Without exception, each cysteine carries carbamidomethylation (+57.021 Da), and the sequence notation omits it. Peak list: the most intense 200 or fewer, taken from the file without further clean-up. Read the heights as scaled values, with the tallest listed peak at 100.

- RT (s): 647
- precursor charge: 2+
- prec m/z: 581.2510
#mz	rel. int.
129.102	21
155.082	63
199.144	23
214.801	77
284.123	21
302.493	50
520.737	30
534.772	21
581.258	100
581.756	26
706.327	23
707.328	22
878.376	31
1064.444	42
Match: PGEGDGNCVTR
How sure: fairly high
Next best: none
Mods: only the fixed ones; Calculated mass: 1160.4880 Da; Share of listed intensity explained: 33%; Bond coverage: 4 of 10; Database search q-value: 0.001; Taxon: Homo sapiens; Specificity: one end was not made by the enzyme; Order not fixed by the main ion series: G4-D5, G6-R11
Explained peaks: 155.082 (b2); 284.123 (b3); 706.327 (y6); 878.376 (y8); 1064.444 (y10)

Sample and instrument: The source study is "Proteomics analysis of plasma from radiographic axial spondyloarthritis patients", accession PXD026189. Source species: Homo sapiens. Sample conditions: material: depleted plasma; time: baseline; treatment: none (pre-treatment); clinical group: axial spondyloarthritis, responder. For digestion, trypsin was used. These spectra were measured on Q Exactive HF.